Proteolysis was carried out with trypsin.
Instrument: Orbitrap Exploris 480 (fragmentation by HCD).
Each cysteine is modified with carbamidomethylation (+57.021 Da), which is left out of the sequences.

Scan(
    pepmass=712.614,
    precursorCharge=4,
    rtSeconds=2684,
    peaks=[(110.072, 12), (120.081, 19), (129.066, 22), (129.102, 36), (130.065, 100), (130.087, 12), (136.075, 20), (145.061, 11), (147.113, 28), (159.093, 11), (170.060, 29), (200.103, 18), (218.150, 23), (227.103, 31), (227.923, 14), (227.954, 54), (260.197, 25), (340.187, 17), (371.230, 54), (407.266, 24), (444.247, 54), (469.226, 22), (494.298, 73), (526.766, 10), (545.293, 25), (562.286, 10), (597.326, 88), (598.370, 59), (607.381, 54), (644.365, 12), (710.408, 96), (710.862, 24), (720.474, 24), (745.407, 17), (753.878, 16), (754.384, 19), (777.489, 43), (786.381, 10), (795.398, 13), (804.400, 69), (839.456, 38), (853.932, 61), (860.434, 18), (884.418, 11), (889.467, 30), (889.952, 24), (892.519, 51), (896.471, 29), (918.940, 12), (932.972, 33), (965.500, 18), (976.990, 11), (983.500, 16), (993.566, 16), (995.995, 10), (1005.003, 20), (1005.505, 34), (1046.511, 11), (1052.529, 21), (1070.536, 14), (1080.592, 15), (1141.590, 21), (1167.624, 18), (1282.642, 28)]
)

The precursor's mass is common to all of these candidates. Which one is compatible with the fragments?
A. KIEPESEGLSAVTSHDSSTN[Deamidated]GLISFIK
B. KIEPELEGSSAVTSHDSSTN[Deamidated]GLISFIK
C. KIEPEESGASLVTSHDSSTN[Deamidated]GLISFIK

The answer is KIEPELEGSSAVTSHDSSTN[Deamidated]GLISFIK, option B. A count of matched b and y ions gives 23 for A, 27 for B and 19 for C.

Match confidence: 99%
Annotation:
  147.113 y1
  260.197 y2
  407.266 y3
  494.298 y4
  607.381 y5
  720.474 y6
  777.489 y7
  892.519 y8
  993.566 y9
  1080.592 y10
  1167.624 y11
  1282.642 y12
  753.878 y14^2+
  804.400 y15^2+
  853.932 y16^2+
  889.467 y17^2+
  932.972 y18^2+
  1005.003 y20^2+
  371.230 b3
  597.326 b5
  710.408 b6
  839.456 b7
  896.471 b8
  983.500 b9
  1070.536 b10
  1141.590 b11
  884.418 b17^2+
  129.102 y1-H2O
  130.087 y1-NH3
  795.398 y15-H2O^2+
  995.995 y20-H2O^2+
  965.500 b9-H2O
  1052.529 b10-H2O
  526.766 b10-H2O^2+
  562.286 b11-H2O^2+
  918.940 b18-H2O^2+
  145.061 int(GS)
  227.103 int(EP)
  340.187 int(IEP)
  110.072 imm. H
  120.081 imm. F
  754.384 y14^2+ isotope
  1005.505 y20^2+ isotope